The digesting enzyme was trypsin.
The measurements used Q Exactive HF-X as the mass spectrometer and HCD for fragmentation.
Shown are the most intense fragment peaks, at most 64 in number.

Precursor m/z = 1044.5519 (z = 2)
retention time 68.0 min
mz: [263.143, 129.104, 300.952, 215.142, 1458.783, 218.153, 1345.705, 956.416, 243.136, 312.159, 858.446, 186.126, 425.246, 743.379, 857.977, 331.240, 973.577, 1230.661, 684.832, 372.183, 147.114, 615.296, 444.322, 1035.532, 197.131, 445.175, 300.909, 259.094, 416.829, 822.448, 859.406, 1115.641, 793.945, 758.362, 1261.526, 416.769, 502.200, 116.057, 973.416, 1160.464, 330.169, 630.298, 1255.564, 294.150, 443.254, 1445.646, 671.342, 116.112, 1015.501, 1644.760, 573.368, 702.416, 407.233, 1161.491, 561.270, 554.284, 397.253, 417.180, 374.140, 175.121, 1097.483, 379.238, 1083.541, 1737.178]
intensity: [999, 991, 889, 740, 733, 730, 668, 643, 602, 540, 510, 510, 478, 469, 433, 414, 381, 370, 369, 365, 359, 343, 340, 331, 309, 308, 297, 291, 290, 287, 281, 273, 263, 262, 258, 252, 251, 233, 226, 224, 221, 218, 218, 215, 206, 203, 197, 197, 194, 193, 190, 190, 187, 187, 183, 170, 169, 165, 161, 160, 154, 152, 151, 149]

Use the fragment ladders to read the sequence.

The precursor's neutral mass is 2087.089 Da, given m/z 1044.5519 and charge 2+.

y series, read from the C-terminus, starting from water plus a proton (19.018):
y1 147.114: +128.096 = K
y2 218.153: +71.039 = A
y3 331.240: +113.087 = L/I
y4 444.322: +113.082 = L/I
y5 573.368: +129.046 = E
y6 702.416: +129.048 = E
y? 973.577: +271.161 = a stretch of undetermined residues
y? 1115.641: +142.064 = a gap consistent with A + A
y? 1230.661: +115.020 = D
y? 1345.705: +115.044 = D
y? 1458.783: +113.078 = L/I
Final y -> MH+: 629.31 = a stretch of undetermined residues

b series (read from the N-terminus; start 1.007, a proton):
b? 374.140: +373.133 = a stretch of undetermined residues
b? 445.175: +71.035 = A
b? 502.200: +57.025 = G
b? 630.298: +128.098 = K
b? 743.379: +113.081 = L/I
b? 1644.760: +901.381 = a stretch of undetermined residues

Partial sequence: [373.133]AGKLDD[142.064][271.161]EELLAK. Each L may be isoleucine.

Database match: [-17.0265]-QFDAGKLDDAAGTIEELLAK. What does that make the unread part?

[-17.0265]-QFD accounts for the 373.133 gap (calc. 373.127).
AA accounts for the 142.064 gap (calc. 142.074).
GTI accounts for the 271.161 gap (calc. 271.153).
Its calculated mass is 2087.042 Da, and the precursor gives 2087.089.

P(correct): 0.90
Assigned peaks:
* 129.104 = y1-H2O
* 215.142 = TI internal
* 1458.783 = y14
* 218.153 = y2
* 1345.705 = y13
* 956.416 = b9-NH3
* 243.136 = IE internal
* 186.126 = GK internal
* 743.379 = b7
* 857.977 = y17++
* 331.240 = y3
* 973.577 = y9
* 1230.661 = y12
* 684.832 = b14-H2O++
* 372.183 = IEE internal
* 147.114 = y1
* 444.322 = y4
* 1035.532 = parent-H2O++
* 197.131 = TI-H2O internal
* 445.175 = b4
* 259.094 = EE internal
* 822.448 = y16++
* 1115.641 = y11
* 793.945 = y15++
* 758.362 = b15++
* 502.200 = b5
* 630.298 = b6
* 1255.564 = b13-H2O
* 1644.760 = b16
* 573.368 = y5
* 702.416 = y6
* 417.180 = a4
* 374.140 = b3